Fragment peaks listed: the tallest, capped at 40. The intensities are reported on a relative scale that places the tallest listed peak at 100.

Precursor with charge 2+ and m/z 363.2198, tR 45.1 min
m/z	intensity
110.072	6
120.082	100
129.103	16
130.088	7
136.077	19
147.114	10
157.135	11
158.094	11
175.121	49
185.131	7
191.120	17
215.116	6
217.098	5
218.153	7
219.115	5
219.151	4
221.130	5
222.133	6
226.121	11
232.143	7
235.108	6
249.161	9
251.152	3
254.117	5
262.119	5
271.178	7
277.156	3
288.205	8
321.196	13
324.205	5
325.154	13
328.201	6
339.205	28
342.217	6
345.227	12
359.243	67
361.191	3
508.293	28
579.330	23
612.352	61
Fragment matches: y1 +K at 147.114; y2 +A at 218.153; y6 at 612.352; b5 at 508.293; b6 +A at 579.330; y1-H2O at 129.103; y1-NH3 at 130.088; Imm-H at 110.072
Sequence: IGHTVAK [more likely than not]

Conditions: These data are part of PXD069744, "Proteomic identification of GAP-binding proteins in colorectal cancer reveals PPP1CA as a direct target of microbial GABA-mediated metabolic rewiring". Sampled organism(s): Homo sapiens. Recorded for this sample: strain: RKO; material: cell lysate; health: colorectal cancer; treatment: vehicle (DMSO). Enzymatic digestion was performed using trypsin. Run on Orbitrap Fusion Lumos, fragmented with HCD.